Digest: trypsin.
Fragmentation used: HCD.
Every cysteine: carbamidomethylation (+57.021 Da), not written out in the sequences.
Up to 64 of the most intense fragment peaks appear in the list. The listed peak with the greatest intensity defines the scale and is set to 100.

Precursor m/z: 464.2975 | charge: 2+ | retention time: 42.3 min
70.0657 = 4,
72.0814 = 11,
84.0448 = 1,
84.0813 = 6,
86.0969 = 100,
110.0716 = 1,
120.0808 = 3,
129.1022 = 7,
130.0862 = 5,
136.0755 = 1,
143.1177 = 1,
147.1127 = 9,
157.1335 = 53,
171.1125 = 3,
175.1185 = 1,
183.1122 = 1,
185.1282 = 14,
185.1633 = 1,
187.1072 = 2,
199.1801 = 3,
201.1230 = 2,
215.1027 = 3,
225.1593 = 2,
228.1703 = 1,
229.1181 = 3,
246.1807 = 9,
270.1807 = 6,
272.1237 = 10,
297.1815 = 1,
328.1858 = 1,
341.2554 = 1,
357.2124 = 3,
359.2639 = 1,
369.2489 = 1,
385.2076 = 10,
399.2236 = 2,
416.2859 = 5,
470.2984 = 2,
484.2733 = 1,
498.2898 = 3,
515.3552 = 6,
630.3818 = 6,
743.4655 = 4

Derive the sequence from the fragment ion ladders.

The precursor m/z of 464.2975 at charge 2+ translates to a neutral mass of 926.580 Da.

y ions read from the C-terminal end; the starting point is water plus a proton (19.018):
y1 147.1127: +128.0949 = K
y2 246.1807: +99.0680 = V
y3 359.2639: +113.0832 = L/I
y4 416.2859: +57.0220 = G
y5 515.3552: +99.0693 = V
y6 630.3818: +115.0266 = D
y7 743.4655: +113.0837 = L/I
Between the last y ion and the whole peptide (MH+): 184.12 = perhaps A + L/I (order unknown)

Reading, N- to C-terminus: <184.12>LDVGLVK (unresolved stretches are given as masses). Mass does not tell L from I, so L stands for either.

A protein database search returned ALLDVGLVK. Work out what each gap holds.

- AL: calculated 184.121, observed 184.12
Peptide mass: 926.580 Da (calculated).

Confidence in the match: very high
Marked peaks: {"72.08": "immonium V", "84.08": "immonium K-NH3", "86.10": "immonium L/I", "129.10": "y1-H2O", "130.09": "y1-NH3", "143.12": "internal GL-CO", "147.11": "y1", "157.13": "a2", "171.11": "internal GL", "185.13": "b2", "187.11": "internal DV-CO", "201.12": "internal LD-CO", "215.10": "internal DV", "228.17": "y2-H2O", "229.12": "internal LD", "246.18": "y2", "270.18": "internal VGL", "272.12": "internal DVG", "328.19": "internal LDV", "341.26": "y3-H2O", "359.26": "y3", "369.25": "internal VGLV", "385.21": "internal LDVG", "416.29": "y4", "515.36": "y5", "630.38": "y6", "743.47": "y7"}